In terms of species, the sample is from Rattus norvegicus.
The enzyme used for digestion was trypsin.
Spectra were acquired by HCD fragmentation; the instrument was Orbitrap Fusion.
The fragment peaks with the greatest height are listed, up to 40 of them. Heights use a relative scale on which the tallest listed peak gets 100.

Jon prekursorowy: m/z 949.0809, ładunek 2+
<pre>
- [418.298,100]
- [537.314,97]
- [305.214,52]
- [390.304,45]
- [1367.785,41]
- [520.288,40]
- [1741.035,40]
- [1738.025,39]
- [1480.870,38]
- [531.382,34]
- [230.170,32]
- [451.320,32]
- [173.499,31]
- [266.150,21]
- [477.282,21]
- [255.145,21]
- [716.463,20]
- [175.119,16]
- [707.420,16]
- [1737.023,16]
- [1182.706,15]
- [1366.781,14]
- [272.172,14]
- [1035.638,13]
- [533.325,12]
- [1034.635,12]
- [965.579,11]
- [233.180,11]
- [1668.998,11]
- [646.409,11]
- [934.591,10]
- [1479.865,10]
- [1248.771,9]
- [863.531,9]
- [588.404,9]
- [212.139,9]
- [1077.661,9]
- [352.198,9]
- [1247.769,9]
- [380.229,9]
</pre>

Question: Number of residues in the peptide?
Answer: The peptide has 15 residues.

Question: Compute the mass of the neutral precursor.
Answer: The m/z less the proton mass (1.00728), all multiplied by 2, is 1896.147 Da.

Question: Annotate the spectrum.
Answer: 175.119 (y(1)), 255.145 (y(2)-NH3), 266.150 (int PPA), 272.172 (y(2)), 305.214 (tag ion), 390.304 (a(1)), 418.298 (b(1)), 520.288 (y(5)-NH3), 531.382 (b(2)), 537.314 (y(5)), 588.404 (b(3)), 707.420 (y(7)), 716.463 (b(4)), 863.531 (b(5)), 1034.635 (y(10)), 1035.638 (y(10) M+1), 1077.661 (b(7)), 1247.769 (b(9)), 1248.771 (b(9) M+1), 1366.781 (y(13)), 1479.865 (y(14))

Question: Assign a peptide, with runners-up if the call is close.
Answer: [TMTpro]-LLGQFTLIGIPPAPR (confidence 0.99)

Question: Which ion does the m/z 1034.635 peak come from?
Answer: The peak at m/z 1034.635 is assigned to y(10), which represents the last 10 residues (TLIGIPPAPR), charge 1+.